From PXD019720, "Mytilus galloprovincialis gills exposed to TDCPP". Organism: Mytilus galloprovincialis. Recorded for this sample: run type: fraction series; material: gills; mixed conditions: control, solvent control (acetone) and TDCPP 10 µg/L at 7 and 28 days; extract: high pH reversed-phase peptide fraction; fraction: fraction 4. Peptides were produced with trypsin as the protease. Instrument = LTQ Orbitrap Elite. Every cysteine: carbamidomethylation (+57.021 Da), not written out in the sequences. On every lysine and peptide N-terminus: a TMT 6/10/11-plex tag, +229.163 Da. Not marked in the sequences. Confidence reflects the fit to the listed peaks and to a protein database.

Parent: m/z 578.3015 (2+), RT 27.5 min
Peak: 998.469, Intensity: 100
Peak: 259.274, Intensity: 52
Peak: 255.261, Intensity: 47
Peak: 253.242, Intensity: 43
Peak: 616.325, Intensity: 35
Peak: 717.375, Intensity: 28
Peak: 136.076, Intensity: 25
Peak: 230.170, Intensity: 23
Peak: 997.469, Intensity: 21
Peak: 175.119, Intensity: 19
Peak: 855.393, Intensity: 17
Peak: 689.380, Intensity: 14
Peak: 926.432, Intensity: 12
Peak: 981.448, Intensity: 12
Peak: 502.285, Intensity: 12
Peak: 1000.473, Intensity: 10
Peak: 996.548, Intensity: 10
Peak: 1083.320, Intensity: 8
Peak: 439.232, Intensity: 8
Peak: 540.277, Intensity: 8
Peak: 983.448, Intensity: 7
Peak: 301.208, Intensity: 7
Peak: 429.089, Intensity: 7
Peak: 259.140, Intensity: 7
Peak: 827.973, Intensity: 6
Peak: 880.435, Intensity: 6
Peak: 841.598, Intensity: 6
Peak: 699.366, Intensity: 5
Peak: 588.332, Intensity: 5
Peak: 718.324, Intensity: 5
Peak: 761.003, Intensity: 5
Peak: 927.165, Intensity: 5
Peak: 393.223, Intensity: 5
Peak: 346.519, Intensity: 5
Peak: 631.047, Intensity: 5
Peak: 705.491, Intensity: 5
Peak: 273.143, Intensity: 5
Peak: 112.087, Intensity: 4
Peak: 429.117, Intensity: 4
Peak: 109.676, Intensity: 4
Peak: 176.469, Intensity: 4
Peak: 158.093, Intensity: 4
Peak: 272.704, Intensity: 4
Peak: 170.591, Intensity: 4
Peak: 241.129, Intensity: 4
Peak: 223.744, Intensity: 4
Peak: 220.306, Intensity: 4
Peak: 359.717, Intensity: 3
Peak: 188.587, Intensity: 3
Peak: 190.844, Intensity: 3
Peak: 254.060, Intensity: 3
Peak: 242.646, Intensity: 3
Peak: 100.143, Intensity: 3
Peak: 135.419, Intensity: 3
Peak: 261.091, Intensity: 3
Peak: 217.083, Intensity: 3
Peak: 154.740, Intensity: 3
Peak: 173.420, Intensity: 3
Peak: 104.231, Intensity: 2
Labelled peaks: 112.087 (immonium R-NH3); 136.076 (immonium Y); 158.093 (y1-NH3); 175.119 (y1); 230.170 (intact tag); 259.140 (y2-NH3); 301.208 (b1); 439.232 (y3); 502.285 (b4); 540.277 (y4); 588.332 (a5); 616.325 (b5); 689.380 (a6); 699.366 (b6-H2O); 717.375 (b6); 855.393 (y8); 880.435 (b7)
Possible peptides:
1) AGSGNTYTR (almost certain, 99%)
Mods: only the fixed ones
Chemical formula: C45[13C]4H79N14[15N]O17
Theoretical neutral mass: 1154.5883 Da
Precursor mass error: +0.1 ppm
Explained intensity: 34%
Bond coverage: 6 of 8
Species: Mytilus galloprovincialis
Residues the ladder does not order: G2-G4